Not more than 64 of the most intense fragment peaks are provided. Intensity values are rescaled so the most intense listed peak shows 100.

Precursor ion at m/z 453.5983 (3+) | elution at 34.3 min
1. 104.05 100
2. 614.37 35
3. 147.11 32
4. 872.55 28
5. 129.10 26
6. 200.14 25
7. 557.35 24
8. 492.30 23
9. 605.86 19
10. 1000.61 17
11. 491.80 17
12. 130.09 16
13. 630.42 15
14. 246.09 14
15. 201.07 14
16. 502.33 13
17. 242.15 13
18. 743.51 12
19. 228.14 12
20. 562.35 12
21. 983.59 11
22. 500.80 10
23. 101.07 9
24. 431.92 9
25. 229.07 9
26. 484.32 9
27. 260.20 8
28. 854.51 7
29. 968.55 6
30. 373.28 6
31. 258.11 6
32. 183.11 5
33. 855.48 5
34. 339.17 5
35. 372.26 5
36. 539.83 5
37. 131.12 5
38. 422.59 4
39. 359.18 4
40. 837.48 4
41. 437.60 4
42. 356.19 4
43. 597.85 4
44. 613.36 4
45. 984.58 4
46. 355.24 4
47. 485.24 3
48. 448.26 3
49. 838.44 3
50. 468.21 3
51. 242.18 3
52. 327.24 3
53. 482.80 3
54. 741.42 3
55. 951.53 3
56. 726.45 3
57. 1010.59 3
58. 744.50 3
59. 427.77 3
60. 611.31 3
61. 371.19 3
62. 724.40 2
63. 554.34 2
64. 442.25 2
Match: MNLQEIKELIK
P(correct): 0.99
PTMs: none; Elemental formula: C60H107N15O18S; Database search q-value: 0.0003; Specificity: one end was not made by the enzyme; Residues the ladder does not order: none
Matched peaks:
| m/z | ion |
|---|---|
| 101.07 | Imm-Q |
| 104.05 | Imm-M |
| 129.10 | y1-H2O |
| 130.09 | y1-NH3 |
| 147.11 | y1 |
| 200.14 | int(NL-CO) |
| 228.14 | int(NL) |
| 229.07 | b2-NH3 |
| 242.15 | int(LQ) |
| 246.09 | b2 |
| 258.11 | int(QE) |
| 260.20 | y2 |
| 356.19 | int(NLQ) |
| 359.18 | b3 |
| 372.26 | y6^2 |
| 373.28 | y3 |
| 427.77 | y7-H2O^2 |
| 484.32 | y4-H2O |
| 485.24 | int(NLQE) |
| 491.80 | y8-H2O^2 |
| 492.30 | y8-NH3^2 |
| 500.80 | y8^2 |
| 502.33 | y4 |
| 557.35 | y9^2 |
| 605.86 | y10-NH3^2 |
| 614.37 | y10^2 |
| 630.42 | y5 |
| 743.51 | y6 |
| 872.55 | y7 |
| 983.59 | y8-NH3 |
| 1000.61 | y8 |

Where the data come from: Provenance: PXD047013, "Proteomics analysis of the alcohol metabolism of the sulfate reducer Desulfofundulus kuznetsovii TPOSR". The sample was taken from Desulfofundulus sp. TPOSR. Recorded for this sample: strain: TPOSR (DSM 110707); genome: GCF_011393055.1; material: cells; treatment: lactate (20 mM) as electron donor; time: mid-exponential phase. Proteins were digested with trypsin. These are HCD spectra acquired on Orbitrap Exploris 480.